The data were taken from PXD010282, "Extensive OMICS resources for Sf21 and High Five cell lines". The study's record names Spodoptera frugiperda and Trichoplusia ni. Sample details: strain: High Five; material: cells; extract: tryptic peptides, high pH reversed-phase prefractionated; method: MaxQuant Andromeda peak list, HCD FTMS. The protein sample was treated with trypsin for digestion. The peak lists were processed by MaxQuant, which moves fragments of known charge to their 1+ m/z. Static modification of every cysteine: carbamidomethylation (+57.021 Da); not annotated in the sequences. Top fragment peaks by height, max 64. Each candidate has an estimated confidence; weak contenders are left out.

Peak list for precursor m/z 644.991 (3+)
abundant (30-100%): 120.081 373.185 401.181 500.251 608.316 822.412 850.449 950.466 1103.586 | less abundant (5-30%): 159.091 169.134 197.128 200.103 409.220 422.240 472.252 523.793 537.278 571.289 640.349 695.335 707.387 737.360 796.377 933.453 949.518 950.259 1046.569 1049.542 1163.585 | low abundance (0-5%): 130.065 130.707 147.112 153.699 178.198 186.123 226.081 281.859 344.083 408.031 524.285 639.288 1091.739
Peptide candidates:
1. [Gln->pyro-Glu]-QAAFVAAQNVQDVAQSFR [confident]
Matched intensity: 67% | Bonds covered: 11 of 17
Peak identities: imm F = 120.081 | int. AQ = 200.103 | a(4) = 373.185 | b(4) = 401.181 | y(3) = 409.220 | b(5) = 500.251 | y(4) = 537.278 | b(6) = 571.289 | y(5) = 608.316 | y(6) = 707.387 | y(7) = 822.412 | y(8)-NH3 = 933.453 | y(8) = 950.466 | y(9) = 1049.542 | y(10) = 1163.585